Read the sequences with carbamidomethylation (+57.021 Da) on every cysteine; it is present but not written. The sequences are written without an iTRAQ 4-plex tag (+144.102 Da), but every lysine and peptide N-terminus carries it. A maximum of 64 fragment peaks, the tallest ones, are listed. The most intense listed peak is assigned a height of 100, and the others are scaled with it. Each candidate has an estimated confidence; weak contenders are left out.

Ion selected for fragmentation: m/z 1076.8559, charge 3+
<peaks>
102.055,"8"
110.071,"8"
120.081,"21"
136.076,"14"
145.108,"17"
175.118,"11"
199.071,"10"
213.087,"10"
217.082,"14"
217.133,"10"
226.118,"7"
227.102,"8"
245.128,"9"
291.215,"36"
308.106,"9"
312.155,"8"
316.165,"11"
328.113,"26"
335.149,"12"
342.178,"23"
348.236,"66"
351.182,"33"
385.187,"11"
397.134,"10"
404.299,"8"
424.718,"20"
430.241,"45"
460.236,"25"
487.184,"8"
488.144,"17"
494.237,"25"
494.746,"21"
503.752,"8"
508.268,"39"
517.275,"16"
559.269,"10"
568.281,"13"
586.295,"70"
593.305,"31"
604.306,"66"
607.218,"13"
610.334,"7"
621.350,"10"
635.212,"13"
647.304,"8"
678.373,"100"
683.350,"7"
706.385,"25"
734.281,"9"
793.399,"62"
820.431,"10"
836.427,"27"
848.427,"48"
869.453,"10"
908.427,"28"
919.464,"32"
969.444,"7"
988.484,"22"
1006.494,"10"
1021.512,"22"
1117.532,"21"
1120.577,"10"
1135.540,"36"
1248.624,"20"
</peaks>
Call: VADSSPFASELLIPDDCFVLDN[+0.9840]GLCGK 0.99
Monoisotopic mass: 3227.5610 Da
Source protein: Macrophage-capping protein (Capg, Q99LB4)
Residues: 267-293
Species: Mus musculus
Residues the ladder does not order: V1-D3, P6-F7, L12-F18
Identified fragments: y5 678.373 | b5-H2O 586.295 | b5 604.306 | y2 348.236 | y6 793.399 | b7 848.427 | b3 430.241 | y3 508.268 | b10 1135.540 | y1 291.215 | b8 919.464 | y7 908.427 | internal-PDD 328.113 | b9-H2O 988.484 | y8 1021.512 | F immonium 120.081 | b10-H2O 1117.532 | b11 1248.624 | internal-PDDC 488.144 | intact tag 145.108 | b4 517.275 | internal-SE 217.082 | internal-PDDCF 635.212 | internal-PFA 316.165 | internal-PF-CO 217.133 | internal-PD 213.087 | internal-SE-H2O 199.071 | y4 621.350 | b9 1006.494 | a7 820.431 | y9 1120.577 | internal-CF 308.106 | internal-PF 245.128 | internal-PDDCFV 734.281 | E immonium 102.055 | b6-H2O 683.350

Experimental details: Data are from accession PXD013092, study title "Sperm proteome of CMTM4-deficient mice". The sample originates from Mus musculus. Sample conditions: material: sperm; itraq mix: Cmtm4 knockout and wild type. Enzyme: trypsin. What were the spectra measured on? Q Exactive.